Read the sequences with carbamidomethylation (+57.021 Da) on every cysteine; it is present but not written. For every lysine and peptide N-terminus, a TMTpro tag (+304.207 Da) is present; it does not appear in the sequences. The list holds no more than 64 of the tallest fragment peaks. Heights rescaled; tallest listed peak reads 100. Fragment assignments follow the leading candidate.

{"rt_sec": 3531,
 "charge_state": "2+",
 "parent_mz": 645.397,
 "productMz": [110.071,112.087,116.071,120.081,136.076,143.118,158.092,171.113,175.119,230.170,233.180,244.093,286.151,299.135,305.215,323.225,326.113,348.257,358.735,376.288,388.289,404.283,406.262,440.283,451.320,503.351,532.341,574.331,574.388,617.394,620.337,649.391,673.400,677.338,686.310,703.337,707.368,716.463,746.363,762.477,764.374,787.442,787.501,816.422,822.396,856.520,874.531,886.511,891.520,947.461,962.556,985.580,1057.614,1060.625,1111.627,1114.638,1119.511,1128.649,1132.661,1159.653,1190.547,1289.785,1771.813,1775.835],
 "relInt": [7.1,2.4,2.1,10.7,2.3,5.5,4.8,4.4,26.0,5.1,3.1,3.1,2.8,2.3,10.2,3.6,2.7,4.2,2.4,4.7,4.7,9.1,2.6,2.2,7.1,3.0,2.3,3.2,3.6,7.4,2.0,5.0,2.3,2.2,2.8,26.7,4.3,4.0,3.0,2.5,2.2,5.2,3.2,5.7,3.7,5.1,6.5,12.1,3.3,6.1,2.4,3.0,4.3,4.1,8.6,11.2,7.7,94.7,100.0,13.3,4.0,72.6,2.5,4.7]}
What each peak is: 1289.785: precursor+, 175.119: y1+, 886.511: y9+, 305.215: intact tag, 404.283: b1+, 617.394: b3+, 874.531: b6+, 787.442: y8+, 856.520: b6-H2O+, 158.092: y1-NH3+, 376.288: a1+, 716.463: b4+, 574.331: y6+, 787.501: b5+, 503.351: b2+, 286.151: y3-NH3+, 112.087: imm(R-NH3), 673.400: y7+
ID: VVNVASIAGR - confident
Molecular formula: C50[13C]7H101N15[15N]2O16; Calculated monoisotopic mass: 1288.7788 Da; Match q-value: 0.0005; Observed mass: 1288.779 Da

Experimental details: Biological source: Rattus norvegicus. Sample details: material: hippocampus; time: aged (70 weeks old at start); tmt mix: ethanol gavage and water gavage rats; fraction: 13. The protease here was trypsin. The spectra were recorded on Q Exactive HF.